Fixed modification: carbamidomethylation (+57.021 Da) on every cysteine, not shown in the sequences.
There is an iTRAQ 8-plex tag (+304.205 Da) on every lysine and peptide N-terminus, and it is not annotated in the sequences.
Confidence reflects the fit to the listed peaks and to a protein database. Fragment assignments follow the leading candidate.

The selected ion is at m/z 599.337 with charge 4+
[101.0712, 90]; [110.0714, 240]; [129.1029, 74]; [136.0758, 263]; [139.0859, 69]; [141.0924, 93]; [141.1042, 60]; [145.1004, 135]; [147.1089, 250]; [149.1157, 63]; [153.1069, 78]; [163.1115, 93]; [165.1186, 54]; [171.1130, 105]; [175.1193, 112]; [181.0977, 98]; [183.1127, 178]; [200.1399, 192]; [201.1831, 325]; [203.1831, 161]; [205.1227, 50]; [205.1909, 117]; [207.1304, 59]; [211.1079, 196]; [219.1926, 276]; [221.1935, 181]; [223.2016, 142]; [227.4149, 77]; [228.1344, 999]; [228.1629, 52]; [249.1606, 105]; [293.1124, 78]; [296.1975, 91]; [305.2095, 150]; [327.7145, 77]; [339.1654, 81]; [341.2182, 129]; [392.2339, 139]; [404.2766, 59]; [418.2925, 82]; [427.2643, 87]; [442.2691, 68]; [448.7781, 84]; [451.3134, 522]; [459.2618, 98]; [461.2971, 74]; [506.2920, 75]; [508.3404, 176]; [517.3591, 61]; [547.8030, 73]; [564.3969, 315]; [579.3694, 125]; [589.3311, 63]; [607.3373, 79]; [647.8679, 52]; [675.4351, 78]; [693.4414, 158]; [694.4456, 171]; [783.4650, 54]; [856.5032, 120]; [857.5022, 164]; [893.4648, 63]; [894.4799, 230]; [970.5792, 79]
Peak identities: {"y1 +K": 451.31, "y2 +G": 508.34, "y3 +A": 579.37, "b1 +I": 418.29, "b2 +V": 517.36, "b3 2+ +H": 327.71, "b4 +E": 783.47, "b4 2+": 392.23, "b5 2+ +L": 448.78, "b6 2+ +N[Deamidated]": 506.29, "b8 2+ +TT": 607.34, "b7-H2O 2+": 547.80, "b9-H2O 2+": 647.87, "H immonium": 110.07, "cleaved tag": 305.21}
Best candidate: IVHELN[Deamidated]TTVPTASFAGK, probability 98%
Mods: deamidation on N6
Elemental formula: C94[13C]14H176N26[15N]2O32
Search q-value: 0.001
Protein: Protein MIX23 (MIX23, A0A452E516)
Observed mass: 2393.319 Da
Stretches of unproven order: V9-F14

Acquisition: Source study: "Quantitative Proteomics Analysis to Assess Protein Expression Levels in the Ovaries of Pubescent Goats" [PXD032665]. Sample source (organism): Capra hircus. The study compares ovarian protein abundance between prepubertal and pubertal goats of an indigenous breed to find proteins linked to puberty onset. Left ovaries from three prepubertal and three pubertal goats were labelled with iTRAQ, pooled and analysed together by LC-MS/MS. The peptides result from digestion with trypsin. Spectra from Q Exactive HF.